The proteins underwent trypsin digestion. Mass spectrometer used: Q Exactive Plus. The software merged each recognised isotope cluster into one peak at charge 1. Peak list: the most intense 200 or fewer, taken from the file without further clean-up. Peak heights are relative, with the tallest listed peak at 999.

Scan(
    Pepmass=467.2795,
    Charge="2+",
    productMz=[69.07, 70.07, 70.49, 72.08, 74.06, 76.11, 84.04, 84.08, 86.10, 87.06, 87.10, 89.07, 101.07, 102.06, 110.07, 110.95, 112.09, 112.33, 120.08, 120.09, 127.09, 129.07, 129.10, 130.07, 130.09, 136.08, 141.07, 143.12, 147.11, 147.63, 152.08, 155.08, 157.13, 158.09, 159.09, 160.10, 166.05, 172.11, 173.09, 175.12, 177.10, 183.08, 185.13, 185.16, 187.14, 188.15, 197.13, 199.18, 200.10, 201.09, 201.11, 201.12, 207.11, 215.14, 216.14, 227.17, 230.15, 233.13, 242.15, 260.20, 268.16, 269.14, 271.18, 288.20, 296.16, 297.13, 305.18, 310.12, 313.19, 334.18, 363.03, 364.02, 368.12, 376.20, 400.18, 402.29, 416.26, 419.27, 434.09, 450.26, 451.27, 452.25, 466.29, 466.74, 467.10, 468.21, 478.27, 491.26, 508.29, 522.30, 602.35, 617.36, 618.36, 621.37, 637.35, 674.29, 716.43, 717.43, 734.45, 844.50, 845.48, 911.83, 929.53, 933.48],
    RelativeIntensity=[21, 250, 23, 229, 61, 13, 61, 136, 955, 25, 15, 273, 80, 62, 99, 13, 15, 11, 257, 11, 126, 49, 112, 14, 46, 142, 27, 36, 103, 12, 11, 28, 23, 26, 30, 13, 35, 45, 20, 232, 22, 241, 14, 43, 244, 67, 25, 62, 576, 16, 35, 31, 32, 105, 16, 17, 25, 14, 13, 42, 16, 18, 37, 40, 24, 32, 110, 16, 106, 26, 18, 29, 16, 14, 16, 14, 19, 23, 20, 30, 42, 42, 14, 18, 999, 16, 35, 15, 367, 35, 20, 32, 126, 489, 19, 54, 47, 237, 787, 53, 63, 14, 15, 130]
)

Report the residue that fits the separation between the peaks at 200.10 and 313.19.
Peak-to-peak difference 113.09; matches leucine or isoleucine (L/I), residue mass 113.08.

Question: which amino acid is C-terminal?
Arginine, symbol R.

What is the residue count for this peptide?
A total of 8 residues.

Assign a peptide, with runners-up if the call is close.
AQLLGYLR
Estimated confidence: 0.99
Not ruled out: n/a

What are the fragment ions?
* 84.04 = imm Q-NH3
* 86.10 = imm L/I
* 87.10 = imm L/I iso1
* 101.07 = imm Q
* 112.09 = imm R-NH3
* 136.08 = imm Y
* 158.09 = y1-NH3+
* 172.11 = a2+
* 175.12 = y1+
* 183.08 = b2-NH3+
* 199.18 = internal LL-CO
* 200.10 = b2+
* 201.11 = b2+ iso1
* 227.17 = internal LL
* 242.15 = internal QL
* 271.18 = y2-NH3+
* 288.20 = y2+
* 296.16 = b3-NH3+
* 313.19 = b3+
* 334.18 = internal LGY
* 451.27 = y3+
* 491.26 = y4-NH3+
* 508.29 = y4+
* 621.37 = y5+
* 717.43 = y6-NH3+
* 734.45 = y6+

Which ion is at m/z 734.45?
m/z 734.45 is assigned as y6+, that is, the last 6 residues (LLGYLR), charge 1+.

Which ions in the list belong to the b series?
b2 and b3.